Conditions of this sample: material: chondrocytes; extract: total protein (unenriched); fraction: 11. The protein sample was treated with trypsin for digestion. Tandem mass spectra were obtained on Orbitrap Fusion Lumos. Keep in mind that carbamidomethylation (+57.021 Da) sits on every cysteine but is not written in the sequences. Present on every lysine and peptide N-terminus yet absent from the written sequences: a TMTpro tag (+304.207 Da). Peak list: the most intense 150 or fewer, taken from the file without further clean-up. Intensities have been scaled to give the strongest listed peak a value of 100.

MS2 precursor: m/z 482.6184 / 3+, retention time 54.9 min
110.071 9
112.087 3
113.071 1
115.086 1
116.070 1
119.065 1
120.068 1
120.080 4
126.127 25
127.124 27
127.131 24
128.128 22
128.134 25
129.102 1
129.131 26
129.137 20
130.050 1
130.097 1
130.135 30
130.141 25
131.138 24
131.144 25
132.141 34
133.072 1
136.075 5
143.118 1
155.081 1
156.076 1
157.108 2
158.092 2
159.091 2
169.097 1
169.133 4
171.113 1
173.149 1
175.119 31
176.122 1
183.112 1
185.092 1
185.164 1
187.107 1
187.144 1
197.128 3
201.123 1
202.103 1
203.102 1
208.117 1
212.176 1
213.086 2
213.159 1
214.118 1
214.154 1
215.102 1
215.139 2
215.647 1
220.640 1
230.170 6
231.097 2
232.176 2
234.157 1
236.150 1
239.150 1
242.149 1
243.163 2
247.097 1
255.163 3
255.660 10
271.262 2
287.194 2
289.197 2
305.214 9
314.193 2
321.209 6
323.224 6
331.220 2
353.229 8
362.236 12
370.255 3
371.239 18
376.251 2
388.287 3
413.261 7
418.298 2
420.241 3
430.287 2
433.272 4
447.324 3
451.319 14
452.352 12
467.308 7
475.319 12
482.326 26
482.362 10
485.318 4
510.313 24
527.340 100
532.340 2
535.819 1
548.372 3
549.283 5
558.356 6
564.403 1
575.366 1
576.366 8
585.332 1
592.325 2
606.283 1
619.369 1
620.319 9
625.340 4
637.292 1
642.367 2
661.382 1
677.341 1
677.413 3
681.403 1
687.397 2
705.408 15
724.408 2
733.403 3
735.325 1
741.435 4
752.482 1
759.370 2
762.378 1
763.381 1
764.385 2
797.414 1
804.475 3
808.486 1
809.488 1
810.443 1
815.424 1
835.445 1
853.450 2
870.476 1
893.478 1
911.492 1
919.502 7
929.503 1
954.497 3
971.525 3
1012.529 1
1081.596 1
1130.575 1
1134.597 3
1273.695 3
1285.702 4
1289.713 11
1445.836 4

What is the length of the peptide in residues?
Length: 10 residues.

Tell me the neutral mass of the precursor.
Neutral mass: 1444.833 Da; formula: (m/z − 1.00728) × 3.

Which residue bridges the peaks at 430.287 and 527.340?
The distance between the peaks is 97.053, which fits the residue mass of proline (P), 97.053.

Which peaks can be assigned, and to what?
175.119: y1 +R | 331.220: y2 +R | 430.287: y3 +V | 215.647: y3^2+ | 527.340: y4 +P | 642.367: y5 +D | 741.435: y6 +V | 870.476: y7 +E | 971.525: y8 +T | 362.236: b1 +G | 475.319: b2 +L | 576.366: b3 +T | 705.408: b4 +E | 804.475: b5 +V | 919.502: b6 +D | 157.108: y1-H2O | 158.092: y1-NH3 | 314.193: y2-NH3 | 413.261: y3-NH3 | 510.313: y4-NH3 | 255.660: y4-NH3^2+ | 625.340: y5-NH3 | 724.408: y6-NH3 | 853.450: y7-NH3 | 954.497: y8-NH3 | 558.356: b3-H2O | 687.397: b4-H2O | 447.324: a2 | 548.372: a3 | 677.413: a4 | 1445.836: p | 169.133: internal PV-CO | 185.092: internal DP-CO | 187.107: internal VD-CO | 187.144: internal LT-CO | 197.128: internal PV | 203.102: internal TE-CO | 213.086: internal DP | 215.102: internal VD | 215.139: internal LT | 231.097: internal TE | 353.229: internal PVR | 112.087: immonium R-NH3 | 305.214: intact tag | 126.127: reporter ion | 127.124: reporter ion | 127.131: reporter ion | 128.128: reporter ion | 128.134: reporter ion | 129.131: reporter ion | 129.137: reporter ion | 130.135: reporter ion | 130.141: reporter ion | 131.138: reporter ion | 131.144: reporter ion | 132.141: reporter ion | 176.122: y1 iso1

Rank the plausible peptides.
#1 GLTEVDPVRR (prob. 99%)

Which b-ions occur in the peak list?
b1, b2, b3, b4, b5 and b6.